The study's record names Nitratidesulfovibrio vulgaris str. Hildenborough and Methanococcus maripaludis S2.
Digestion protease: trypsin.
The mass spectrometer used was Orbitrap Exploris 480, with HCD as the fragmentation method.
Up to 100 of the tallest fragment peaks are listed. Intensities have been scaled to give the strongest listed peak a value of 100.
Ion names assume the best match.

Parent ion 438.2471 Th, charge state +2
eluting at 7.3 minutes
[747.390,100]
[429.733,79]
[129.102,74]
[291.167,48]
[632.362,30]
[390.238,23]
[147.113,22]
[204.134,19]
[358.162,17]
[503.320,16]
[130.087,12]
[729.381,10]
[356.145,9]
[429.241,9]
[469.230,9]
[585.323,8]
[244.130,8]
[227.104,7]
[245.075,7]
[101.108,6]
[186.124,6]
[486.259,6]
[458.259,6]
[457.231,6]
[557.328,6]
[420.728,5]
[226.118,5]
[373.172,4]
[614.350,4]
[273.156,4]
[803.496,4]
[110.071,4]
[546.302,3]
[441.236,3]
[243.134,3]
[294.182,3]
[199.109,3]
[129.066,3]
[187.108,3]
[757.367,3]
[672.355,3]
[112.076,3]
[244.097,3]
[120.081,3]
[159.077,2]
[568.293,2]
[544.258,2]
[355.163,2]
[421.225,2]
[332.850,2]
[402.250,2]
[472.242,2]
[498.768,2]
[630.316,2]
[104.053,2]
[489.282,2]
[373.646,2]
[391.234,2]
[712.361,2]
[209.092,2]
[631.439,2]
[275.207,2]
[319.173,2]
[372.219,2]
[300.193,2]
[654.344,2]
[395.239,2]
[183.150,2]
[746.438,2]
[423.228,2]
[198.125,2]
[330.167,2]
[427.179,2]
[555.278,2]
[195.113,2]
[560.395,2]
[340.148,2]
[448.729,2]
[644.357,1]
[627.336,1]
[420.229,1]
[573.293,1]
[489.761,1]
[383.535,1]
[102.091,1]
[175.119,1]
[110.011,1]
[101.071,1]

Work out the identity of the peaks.
mz,ion
747.390,y7
429.733,parent-NH3 2+
129.102,y1-H2O
291.167,y3
632.362,y6
390.238,y4
147.113,y1
204.134,y2
358.162,internal-DEI
503.320,y5
130.087,y1-NH3
729.381,b7
356.145,b3-NH3
429.241,parent-H2O 2+
469.230,b4-NH3
585.323,b5
244.130,b2
227.104,b2-NH3
245.075,internal-DE
101.108,a1
186.124,y2-H2O
486.259,b4
458.259,a4
457.231,internal-DEIV
557.328,a5
226.118,b2-H2O
373.172,b3
614.350,y6-H2O
273.156,y3-H2O
243.134,internal-EI
187.108,y2-NH3
672.355,b6
355.163,b3-H2O
300.193,internal-IVS
654.344,b6-H2O
340.148,internal-DEI-H2O

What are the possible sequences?
#1 KDEIVSGK [secure, 99%]

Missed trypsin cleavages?
1: after K1.